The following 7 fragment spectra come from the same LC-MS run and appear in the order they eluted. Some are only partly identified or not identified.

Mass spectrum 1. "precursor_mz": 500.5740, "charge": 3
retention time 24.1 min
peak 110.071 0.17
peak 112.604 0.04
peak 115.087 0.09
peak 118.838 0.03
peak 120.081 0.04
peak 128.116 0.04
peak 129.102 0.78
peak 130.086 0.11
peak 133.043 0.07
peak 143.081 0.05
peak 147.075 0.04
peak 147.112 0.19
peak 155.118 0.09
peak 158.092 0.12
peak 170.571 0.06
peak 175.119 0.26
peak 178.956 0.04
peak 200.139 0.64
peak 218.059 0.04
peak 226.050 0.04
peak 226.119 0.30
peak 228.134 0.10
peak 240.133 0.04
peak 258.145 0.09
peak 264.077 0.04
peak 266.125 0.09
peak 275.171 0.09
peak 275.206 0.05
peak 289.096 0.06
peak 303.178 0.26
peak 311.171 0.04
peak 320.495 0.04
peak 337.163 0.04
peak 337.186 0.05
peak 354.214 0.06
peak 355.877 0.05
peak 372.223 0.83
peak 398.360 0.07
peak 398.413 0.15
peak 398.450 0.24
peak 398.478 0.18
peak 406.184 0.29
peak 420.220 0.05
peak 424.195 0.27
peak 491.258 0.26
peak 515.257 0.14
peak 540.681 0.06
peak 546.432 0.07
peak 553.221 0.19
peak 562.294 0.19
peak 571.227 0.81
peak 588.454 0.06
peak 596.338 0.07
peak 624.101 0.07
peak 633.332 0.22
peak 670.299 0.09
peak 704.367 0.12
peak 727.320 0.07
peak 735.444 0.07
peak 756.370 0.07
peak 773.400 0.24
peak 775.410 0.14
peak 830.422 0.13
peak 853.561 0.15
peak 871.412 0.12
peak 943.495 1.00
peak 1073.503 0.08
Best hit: (+57.02)-AHASM(+15.99)VGC(+57.02)QLPQK
Reliability: 70%
Assigned peaks: H immonium (110.071); y1-H2O (129.102); y1-NH3 (130.086); C(cam) immonium (133.043); y1 (147.112); y2-NH3 (258.145); b2 (266.125); y2 (275.171); b3 (337.163); y3-H2O (354.214); y3 (372.223); b4-H2O (406.184); b4 (424.195); b5-H2O (553.221); b5 (571.227); y5-NH3 (596.338); b6 (670.299); b7 (727.320); y6-NH3 (756.370); y6 (773.400); y7 (830.422)

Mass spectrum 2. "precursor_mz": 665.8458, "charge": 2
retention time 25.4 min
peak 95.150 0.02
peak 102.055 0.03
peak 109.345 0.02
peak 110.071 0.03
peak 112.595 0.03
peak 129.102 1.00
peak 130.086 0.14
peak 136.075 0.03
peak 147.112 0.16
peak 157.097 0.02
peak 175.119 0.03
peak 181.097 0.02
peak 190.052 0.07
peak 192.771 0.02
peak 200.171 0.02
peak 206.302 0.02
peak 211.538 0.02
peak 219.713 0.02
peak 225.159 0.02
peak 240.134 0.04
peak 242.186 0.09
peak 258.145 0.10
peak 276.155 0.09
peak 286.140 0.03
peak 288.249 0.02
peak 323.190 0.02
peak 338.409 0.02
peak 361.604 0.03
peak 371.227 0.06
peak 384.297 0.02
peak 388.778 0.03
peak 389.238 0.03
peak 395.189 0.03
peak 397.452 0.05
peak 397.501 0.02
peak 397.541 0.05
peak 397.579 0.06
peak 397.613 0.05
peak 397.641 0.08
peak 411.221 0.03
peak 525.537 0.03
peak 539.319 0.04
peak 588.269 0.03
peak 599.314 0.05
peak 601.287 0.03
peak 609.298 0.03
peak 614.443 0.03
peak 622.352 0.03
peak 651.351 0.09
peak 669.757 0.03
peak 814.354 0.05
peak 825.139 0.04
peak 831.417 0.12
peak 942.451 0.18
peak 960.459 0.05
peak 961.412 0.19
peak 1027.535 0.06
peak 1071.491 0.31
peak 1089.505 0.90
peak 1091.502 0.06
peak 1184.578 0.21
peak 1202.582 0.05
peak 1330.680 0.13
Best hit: LKEEYEKLEK and a sodium ion in place of a proton (+21.982 Da), position not fixed by the fragments
Reliability: 90%
Assigned peaks: E immonium (102.055); y1-H2O (129.102); y1-NH3 (130.086); Y immonium (136.075); y1 (147.112); b2-NH3 (225.159); b2 (242.186); y2-H2O (258.145); y2 (276.155); b3 (371.227); y3 (389.238); y9 2+ (609.298); b6 (814.354); y6 (831.417); b7 (942.451); y7 (960.459); y8-H2O (1071.491); y8 (1089.505); b9 (1184.578); p (1330.680)

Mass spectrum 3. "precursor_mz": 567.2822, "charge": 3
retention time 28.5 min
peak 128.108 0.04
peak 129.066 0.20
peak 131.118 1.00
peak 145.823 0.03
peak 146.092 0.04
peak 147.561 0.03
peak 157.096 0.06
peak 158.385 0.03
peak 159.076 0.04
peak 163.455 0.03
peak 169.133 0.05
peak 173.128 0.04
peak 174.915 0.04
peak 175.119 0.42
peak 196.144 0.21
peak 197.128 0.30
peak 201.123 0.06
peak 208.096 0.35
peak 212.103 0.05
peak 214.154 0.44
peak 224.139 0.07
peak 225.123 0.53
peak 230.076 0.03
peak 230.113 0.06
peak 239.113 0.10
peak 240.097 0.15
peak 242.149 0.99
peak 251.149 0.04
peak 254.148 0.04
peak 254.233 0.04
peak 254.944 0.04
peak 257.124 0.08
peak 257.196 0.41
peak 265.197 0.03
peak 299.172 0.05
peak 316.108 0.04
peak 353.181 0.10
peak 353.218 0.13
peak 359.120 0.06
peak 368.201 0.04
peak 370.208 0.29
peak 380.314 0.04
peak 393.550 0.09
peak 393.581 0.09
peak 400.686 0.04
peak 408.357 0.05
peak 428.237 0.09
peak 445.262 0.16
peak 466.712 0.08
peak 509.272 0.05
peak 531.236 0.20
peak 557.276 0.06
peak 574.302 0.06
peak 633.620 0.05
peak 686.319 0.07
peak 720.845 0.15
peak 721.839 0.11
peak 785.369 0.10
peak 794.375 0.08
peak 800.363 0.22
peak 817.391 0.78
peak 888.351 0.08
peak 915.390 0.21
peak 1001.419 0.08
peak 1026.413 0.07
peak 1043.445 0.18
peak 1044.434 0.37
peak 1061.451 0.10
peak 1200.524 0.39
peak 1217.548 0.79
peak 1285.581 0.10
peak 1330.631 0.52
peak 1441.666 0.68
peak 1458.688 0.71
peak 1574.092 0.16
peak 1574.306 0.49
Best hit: LQQIGVEN(+0.98)NEENRR
Reliability: 98%
Elemental formula: C68H114N24O27 | Backbone bonds with an ion: 9 of 13 | Protein match: Fructose-bisphosphate aldolase (P53442) | Residues: 44-57
Assigned peaks: GV internal (157.096); y1 (175.119); a2 (214.154); b2-H2O (224.139); b2-NH3 (225.123); N(+0.98)N internal (230.076); b2 (242.149); QQ internal (257.124); QIG internal (299.172); b3-NH3 (353.181); EN(+0.98)N internal (359.120); b3 (370.208); y6-NH3 2+ (400.686); y3-NH3 (428.237); y3 (445.262); y7 2+ (466.712); y8 2+ (531.236); y4-NH3 (557.276); y4 (574.302); y5-NH3 (686.319); y12-H2O 2+ (720.845); y13-NH3 2+ (785.369); y6-NH3 (800.363); y6 (817.391); y7-NH3 (915.390); y8-H2O (1043.445); y8-NH3 (1044.434); y8 (1061.451); y10-NH3 (1200.524); y10 (1217.548); y11 (1330.631); y12-NH3 (1441.666); y12 (1458.688)

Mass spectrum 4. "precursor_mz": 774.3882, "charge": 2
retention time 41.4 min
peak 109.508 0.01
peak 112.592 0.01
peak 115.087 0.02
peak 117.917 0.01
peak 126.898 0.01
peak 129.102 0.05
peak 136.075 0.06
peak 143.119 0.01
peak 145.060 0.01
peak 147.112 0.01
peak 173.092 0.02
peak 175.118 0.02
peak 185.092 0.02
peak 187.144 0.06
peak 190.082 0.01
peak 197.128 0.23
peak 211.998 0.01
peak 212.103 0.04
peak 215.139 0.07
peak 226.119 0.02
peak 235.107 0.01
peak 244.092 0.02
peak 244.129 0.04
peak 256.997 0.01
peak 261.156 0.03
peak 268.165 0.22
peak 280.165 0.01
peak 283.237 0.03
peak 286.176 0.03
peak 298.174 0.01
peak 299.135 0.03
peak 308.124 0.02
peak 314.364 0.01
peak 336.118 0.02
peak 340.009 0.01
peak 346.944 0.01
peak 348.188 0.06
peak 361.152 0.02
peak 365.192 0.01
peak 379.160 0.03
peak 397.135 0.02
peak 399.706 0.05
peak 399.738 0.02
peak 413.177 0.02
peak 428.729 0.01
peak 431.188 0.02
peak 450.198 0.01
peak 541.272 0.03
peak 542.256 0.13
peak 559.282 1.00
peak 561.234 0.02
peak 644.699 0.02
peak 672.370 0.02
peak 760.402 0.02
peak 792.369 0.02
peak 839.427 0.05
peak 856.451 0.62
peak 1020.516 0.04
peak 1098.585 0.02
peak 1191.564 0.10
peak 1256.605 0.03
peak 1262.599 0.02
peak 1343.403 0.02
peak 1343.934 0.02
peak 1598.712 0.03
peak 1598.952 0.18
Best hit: LTAAN(+0.98)GYPSIPNSNK
Reliability: 90%
Elemental formula: C67H106N18O24 | Backbone bonds with an ion: 9 of 14 | Protein match: Dolichyl-diphosphooligosaccharide--protein glycosyltransferase subunit STT3A (A0A5K4F9E4) | Residues: 447-461
Assigned peaks: y1-H2O (129.102); Y immonium (136.075); y1 (147.112); TA internal (173.092); PS internal (185.092); a2 (187.144); b2-H2O (197.128); PN internal (212.103); b2 (215.139); AN(+0.98)G internal (244.092); y2-NH3 (244.129); y2 (261.156); b3-H2O (268.165); PSI-H2O internal (280.165); b3 (286.176); PSI internal (298.174); PNS internal (299.135); N(+0.98)GY internal (336.118); y3 (348.188); PNSN internal (413.177); y8 2+ (428.729); y5-H2O (541.272); y5-NH3 (542.256); y5 (559.282); y6 (672.370); y8-NH3 (839.427); y8 (856.451); y11 (1191.564); y12 (1262.599)

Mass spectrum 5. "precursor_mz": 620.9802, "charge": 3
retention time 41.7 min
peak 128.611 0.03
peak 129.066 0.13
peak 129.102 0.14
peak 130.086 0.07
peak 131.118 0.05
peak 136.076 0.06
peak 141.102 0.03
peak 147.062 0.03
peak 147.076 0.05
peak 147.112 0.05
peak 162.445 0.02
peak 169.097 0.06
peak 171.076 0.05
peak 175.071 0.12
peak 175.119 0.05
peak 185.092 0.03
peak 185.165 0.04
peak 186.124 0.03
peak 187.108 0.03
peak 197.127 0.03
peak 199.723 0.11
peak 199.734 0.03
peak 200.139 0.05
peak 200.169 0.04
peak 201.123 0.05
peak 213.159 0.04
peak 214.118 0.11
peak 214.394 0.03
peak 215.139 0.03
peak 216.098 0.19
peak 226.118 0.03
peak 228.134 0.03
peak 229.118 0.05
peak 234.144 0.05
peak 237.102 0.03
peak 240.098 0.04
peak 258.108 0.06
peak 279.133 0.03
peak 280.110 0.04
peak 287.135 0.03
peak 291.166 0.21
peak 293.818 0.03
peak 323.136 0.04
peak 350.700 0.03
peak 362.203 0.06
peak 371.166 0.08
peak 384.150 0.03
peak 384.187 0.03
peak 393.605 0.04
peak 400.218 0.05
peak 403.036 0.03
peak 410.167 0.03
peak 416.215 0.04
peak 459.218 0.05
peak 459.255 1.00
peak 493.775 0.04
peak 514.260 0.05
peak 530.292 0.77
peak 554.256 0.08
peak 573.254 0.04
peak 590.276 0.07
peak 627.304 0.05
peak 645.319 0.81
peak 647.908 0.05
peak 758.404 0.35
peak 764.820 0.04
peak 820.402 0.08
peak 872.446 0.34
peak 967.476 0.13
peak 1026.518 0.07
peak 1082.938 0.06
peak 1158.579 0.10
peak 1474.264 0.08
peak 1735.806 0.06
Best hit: SSTTNVITNANLDAPAGSK
Reliability: 99%
Elemental formula: C76H129N23O31 | Backbone bonds with an ion: 12 of 18 | Protein match: Isocitrate dehydrogenase [NAD] subunit, mitochondrial (G4V5Y0) | Residues: 31-49 | Termini: one end was not made by the enzyme
Assigned peaks: AG internal (129.066); y1-H2O (129.102); y1-NH3 (130.086); AP-CO internal (141.102); a2 (147.076); y1 (147.112); AP internal (169.097); b2 (175.071); VI-CO internal (185.165); NV-CO internal (186.124); IT-H2O internal (197.127); NL-CO internal (200.139); LD-CO internal (201.123); VI internal (213.159); NV internal (214.118); IT internal (215.139); TN internal (216.098); PAG internal (226.118); NL internal (228.134); LD internal (229.118); y2 (234.144); b3-H2O (258.108); TNA internal (287.135); y3 (291.166); y4 (362.203); ITNA internal (400.218); TTNV internal (416.215); y5 (459.255); y6 (530.292); b6-NH3 (573.254); b6 (590.276); y7-H2O (627.304); y7 (645.319); y8 (758.404); y9 (872.446); y12 (1158.579)

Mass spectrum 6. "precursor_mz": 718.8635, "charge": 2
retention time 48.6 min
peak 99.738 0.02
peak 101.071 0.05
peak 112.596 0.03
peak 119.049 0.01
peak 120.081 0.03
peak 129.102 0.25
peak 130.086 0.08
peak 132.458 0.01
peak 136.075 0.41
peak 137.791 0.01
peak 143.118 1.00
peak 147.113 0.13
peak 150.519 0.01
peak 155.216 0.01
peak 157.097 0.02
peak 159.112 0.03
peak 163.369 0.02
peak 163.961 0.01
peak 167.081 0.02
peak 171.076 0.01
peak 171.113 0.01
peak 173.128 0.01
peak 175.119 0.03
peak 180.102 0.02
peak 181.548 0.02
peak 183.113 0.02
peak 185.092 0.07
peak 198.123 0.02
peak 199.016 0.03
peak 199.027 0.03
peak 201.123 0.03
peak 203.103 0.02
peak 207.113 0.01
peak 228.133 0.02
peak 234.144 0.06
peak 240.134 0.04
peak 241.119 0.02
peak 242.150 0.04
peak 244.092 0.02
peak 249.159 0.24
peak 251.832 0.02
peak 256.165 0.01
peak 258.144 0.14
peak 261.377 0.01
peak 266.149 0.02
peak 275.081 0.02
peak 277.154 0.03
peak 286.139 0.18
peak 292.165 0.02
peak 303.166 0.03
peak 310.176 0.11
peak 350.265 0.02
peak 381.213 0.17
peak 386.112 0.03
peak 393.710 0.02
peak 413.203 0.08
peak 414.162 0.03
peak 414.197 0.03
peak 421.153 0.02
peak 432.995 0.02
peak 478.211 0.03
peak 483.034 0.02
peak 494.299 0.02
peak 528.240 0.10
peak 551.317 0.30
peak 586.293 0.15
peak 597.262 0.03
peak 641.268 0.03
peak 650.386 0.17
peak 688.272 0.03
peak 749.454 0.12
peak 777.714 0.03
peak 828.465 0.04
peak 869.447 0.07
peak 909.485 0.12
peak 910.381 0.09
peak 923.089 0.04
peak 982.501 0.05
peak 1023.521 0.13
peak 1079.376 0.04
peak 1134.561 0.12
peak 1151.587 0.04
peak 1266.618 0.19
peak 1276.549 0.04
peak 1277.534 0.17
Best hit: (+57.02)-IDQNC(+57.02)VVGLAYK
Reliability: 85%
Elemental formula: C62H101N17O20S | Backbone bonds with an ion: 11 of 11 | Protein match: Voltage-dependent anion-selective channel,putative (G4M1U8) | Residues: 236-247
Assigned peaks: Q immonium (101.071); y1-H2O (129.102); y1-NH3 (130.086); Y immonium (136.075); a1 (143.118); y1 (147.113); VG internal (157.097); b1 (171.113); GLA internal (242.150); DQ internal (244.092); VVG internal (256.165); a2 (258.144); NC(+57.02) internal (275.081); b2 (286.139); y2-H2O (292.165); y2 (310.176); y3 (381.213); b3 (414.197); y4 (494.299); b4 (528.240); y5 (551.317); y6 (650.386); b5 (688.272); y7 (749.454); y8 (909.485); y9 (1023.521); y10-NH3 (1134.561); y10 (1151.587); y11 (1266.618)

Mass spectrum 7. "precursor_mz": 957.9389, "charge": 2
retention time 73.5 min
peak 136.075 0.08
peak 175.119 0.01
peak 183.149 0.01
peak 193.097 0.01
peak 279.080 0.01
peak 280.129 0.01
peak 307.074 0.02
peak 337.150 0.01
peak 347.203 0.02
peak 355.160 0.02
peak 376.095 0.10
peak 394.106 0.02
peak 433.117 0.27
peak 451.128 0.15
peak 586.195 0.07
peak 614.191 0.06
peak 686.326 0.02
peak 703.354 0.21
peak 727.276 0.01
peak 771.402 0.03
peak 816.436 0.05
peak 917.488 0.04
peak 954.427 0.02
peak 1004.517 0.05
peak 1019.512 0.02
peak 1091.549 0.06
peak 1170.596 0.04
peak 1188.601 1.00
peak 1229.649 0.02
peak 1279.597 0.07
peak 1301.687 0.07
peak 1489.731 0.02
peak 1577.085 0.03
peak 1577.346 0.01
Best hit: C(+39.99)YSGYLPSSTLPC(+57.02)VATR
Reliability: 75%
Assigned peaks: Y immonium (136.075); y1 (175.119); a2 (279.080); b2 (307.074); y3 (347.203); b3-H2O (376.095); b3 (394.106); b4-H2O (433.117); b4 (451.128); a5 (586.195); b5 (614.191); y6-NH3 (686.326); y6 (703.354); b6 (727.276); y7 (816.436); y8 (917.488); y9 (1004.517); y10 (1091.549); y11-H2O (1170.596); y11 (1188.601); y12 (1301.687)

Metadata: The sample was sourced from Schistosoma mansoni. Enzymatic digestion was performed using trypsin. Analysis was carried out on Q Exactive HF.